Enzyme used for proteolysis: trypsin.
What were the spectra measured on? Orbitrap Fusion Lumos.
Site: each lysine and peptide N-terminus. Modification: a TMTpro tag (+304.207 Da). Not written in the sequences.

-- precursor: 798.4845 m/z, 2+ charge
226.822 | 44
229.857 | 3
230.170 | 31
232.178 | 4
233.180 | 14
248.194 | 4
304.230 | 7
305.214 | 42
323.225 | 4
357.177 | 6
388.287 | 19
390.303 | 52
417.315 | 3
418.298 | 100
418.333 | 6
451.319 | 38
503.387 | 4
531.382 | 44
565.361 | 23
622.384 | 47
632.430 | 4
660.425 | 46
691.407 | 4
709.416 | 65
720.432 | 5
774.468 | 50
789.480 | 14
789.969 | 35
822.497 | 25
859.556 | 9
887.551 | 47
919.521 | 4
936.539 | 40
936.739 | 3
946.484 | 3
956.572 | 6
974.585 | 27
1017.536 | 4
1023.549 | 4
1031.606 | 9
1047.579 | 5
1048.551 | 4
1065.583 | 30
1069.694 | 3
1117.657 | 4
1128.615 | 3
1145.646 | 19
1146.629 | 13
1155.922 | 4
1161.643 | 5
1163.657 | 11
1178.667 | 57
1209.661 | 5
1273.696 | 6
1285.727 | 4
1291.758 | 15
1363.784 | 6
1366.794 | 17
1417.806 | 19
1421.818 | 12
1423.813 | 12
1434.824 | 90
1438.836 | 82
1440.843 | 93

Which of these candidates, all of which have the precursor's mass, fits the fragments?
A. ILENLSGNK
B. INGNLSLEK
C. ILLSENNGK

A; ILENLSGNK. Matched b and y ions: 16 for A, 4 for B and 8 for C.

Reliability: 99%
Interpreted peaks: 418.30 (b1+) | 709.42 (y4+) | 1178.67 (y8+) | 390.30 (a1+) | 774.47 (b4+) | 622.38 (y3+) | 887.55 (b5+) | 660.43 (b3+) | 531.38 (b2+) | 305.21 (whole tag) | 936.54 (y6+) | 451.32 (y1+) | 789.97 (precursor-NH3++) | 1065.58 (y7+) | 974.59 (b6+) | 822.50 (y5+) | 565.36 (y2+) | 1145.65 (b8+) | 789.48 (precursor-H2O++) | 859.56 (a5+) | 1031.61 (b7+) | 956.57 (b6-H2O+) | 357.18 (internal-LEN) | 1161.64 (y8-NH3+) | 1047.58 (y7-H2O+) | 632.43 (a3+) | 919.52 (y6-NH3+) | 691.41 (y4-H2O+) | 503.39 (a2+) | 1117.66 (a8+) | 1048.55 (y7-NH3+) | 1128.62 (b8-NH3+)